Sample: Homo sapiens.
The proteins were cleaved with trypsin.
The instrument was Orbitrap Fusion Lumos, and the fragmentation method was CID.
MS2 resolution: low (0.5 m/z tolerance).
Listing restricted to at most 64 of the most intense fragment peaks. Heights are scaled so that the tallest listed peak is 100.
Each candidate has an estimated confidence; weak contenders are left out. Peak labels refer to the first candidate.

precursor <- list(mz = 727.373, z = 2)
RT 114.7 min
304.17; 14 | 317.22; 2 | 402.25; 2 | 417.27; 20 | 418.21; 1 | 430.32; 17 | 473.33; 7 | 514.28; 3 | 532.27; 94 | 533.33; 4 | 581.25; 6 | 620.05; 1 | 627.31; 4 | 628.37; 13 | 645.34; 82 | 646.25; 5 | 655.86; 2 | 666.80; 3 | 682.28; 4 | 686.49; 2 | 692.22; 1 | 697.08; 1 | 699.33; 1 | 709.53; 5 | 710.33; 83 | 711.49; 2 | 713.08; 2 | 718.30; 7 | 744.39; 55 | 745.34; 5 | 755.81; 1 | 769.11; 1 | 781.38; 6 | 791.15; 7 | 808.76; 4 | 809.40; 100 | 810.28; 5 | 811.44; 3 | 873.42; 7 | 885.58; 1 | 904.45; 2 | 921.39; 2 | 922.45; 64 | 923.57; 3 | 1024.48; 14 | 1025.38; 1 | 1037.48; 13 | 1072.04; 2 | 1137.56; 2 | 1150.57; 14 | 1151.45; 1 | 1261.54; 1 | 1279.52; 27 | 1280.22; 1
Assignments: y2 (304.17); b1 (317.22); a2 (402.25); y3 (417.27); y3 13C (418.21); b2 (430.32); y4-H2O (514.28); y4 (532.27); y4 13C (533.33); b3 (581.25); y5-H2O (627.31); y5-NH3 (628.37); y5 (645.34); y5 13C (646.25); a4 (682.28); b4 (710.33); b4 13C (711.49); p-H2O²⁺ (718.30); y6 (744.39); y6 13C (745.34); a5 (781.38); b5 (809.40); b5 13C (810.28); y7 (873.42); b6-H2O (904.45); b6 (922.45); b6 13C (923.57); y8 (1024.48); y8 13C (1025.38); b7 (1037.48); b8 (1150.57); b8 13C (1151.45); b9 (1279.52)
First choice: (tmt)-SIC(triox)EVLDLER
Confidence: 0.90
Chemical formula: C57[13C]4H105N14[15N]O23S; Calculated monoisotopic mass: 1452.7333 Da; Share of listed intensity explained: 93%; Cleavages seen: 9 of 9; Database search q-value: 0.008; Order not fixed by the main ion series: none